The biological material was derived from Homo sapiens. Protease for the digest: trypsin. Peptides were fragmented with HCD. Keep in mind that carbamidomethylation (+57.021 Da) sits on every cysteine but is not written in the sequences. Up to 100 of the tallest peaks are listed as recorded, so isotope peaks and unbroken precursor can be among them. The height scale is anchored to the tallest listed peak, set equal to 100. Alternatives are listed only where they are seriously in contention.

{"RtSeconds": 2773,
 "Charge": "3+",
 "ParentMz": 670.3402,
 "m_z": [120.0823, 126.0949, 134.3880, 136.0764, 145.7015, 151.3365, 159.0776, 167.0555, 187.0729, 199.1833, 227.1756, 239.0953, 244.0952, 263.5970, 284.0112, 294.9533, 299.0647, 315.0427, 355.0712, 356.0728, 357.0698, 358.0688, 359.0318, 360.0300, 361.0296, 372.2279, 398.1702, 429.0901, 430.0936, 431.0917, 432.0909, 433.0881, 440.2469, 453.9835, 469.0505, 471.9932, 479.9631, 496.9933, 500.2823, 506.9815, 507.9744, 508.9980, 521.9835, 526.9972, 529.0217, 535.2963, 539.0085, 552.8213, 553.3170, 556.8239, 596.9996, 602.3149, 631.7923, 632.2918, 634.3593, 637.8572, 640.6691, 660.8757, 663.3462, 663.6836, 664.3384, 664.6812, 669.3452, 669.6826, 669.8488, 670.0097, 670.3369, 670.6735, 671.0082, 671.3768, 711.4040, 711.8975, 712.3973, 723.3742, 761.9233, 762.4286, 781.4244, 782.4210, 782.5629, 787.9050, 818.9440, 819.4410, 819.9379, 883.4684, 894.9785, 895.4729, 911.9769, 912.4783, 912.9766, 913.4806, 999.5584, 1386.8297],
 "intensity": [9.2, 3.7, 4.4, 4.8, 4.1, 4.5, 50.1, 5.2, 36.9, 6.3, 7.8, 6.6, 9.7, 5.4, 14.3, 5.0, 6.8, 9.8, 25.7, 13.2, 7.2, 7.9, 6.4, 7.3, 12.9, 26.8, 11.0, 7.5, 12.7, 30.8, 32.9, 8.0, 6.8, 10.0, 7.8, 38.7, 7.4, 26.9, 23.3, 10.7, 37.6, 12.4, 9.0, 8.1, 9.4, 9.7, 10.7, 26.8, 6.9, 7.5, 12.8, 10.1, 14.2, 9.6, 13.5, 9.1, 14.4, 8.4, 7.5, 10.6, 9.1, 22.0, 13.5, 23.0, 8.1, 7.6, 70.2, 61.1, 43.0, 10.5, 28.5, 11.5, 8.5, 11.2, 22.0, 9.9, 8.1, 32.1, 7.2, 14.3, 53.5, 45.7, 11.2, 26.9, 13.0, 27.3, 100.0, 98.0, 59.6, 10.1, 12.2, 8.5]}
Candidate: N[+0.9840]AGENTFLREEIVYPQK (confident, 99%)
Modified residues: deamidation on N1 | Explained intensity: 39% | Taxon: Homo sapiens | Neutral mass: 2007.999 Da | Order not fixed by the main ion series: N1-A2, F7-E11, P15-K17
What each peak is: y15 2+ 911.98; y15 2+ iso1 912.48; y15 2+ iso2 912.98; y13 2+ 818.94; a2 159.08; y13 2+ iso1 819.44; b2 187.07; y11 2+ 711.40; y14 2+ 883.47; y3 372.23; y12 2+ 761.92; b11 2+ 631.79; y5 634.36; y13 2+ iso2 819.94; y15 2+ iso3 913.48; y12 2+ iso1 762.43; b3 244.10; y4 535.30; b11 2+ iso1 632.29; immonium F 120.08; parent-H2O 3+ 664.34; immonium Y 136.08